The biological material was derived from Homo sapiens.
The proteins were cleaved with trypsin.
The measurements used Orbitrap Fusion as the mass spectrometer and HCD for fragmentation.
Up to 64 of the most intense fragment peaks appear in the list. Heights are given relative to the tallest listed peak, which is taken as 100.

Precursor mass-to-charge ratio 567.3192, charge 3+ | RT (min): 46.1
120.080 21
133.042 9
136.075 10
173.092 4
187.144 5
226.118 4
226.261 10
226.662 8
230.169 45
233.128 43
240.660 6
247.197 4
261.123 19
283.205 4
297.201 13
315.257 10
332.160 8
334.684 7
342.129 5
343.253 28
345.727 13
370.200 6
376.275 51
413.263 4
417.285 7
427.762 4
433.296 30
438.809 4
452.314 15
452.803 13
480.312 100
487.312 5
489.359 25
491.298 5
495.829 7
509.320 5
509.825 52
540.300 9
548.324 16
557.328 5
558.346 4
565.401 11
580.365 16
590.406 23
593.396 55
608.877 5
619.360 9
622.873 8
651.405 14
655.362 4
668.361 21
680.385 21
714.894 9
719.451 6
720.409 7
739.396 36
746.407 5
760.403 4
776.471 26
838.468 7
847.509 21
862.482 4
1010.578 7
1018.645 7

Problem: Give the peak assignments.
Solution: 491.298 = y2 | 548.324 = y3 | 619.360 = y4 | 720.409 = y5 | 862.482 = y7 | 540.300 = b2 | 668.361 = b3 | 739.396 = b4 | 838.468 = b5 | 120.080 = imm F | 136.075 = imm Y | 230.169 = cleaved tag

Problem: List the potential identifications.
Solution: [+229.1629]-FYQAVAATAGK[+229.1629]D (high, 99%)

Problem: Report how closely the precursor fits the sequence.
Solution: Calculated m/z: 567.3188; error: +0.6 ppm.

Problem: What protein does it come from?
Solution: Uncharacterized protein C14orf119 (C14orf119, Q9NWQ9), residues 129 to 140.